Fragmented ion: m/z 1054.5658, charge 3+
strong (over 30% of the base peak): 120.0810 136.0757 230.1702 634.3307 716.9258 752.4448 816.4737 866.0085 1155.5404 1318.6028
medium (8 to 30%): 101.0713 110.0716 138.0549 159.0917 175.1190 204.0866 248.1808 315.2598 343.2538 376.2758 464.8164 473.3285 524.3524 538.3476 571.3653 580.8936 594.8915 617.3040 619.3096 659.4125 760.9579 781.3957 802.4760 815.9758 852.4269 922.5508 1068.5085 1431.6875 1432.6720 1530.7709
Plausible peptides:
1. (+229.16)-LLDK(+229.16)FIEDAQVLYSSEAFPTNFR: 99%
Mass error: -3.0 ppm | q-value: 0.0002
What each peak is:
101.07	imm Q
120.08	imm F
136.08	imm Y
175.12	y1
230.17	whole tag
315.26	a1
343.25	b1
464.82	b4^2
538.35	b5^2
571.37	b3
594.89	b6^2
617.30	y5-17
634.33	y5
659.41	b7^2
716.93	b8^2
752.44	b9^2
781.40	y6
816.47	b10^2
866.01	b11^2
922.55	b12^2
1068.51	y9
1155.54	y10
1318.60	y11
1431.69	y12
1530.77	y13

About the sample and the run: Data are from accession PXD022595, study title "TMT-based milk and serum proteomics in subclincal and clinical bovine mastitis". organism=Bos taurus. Recorded for this sample: material: serum. The proteins had been digested by trypsin. Spectra from Q Exactive.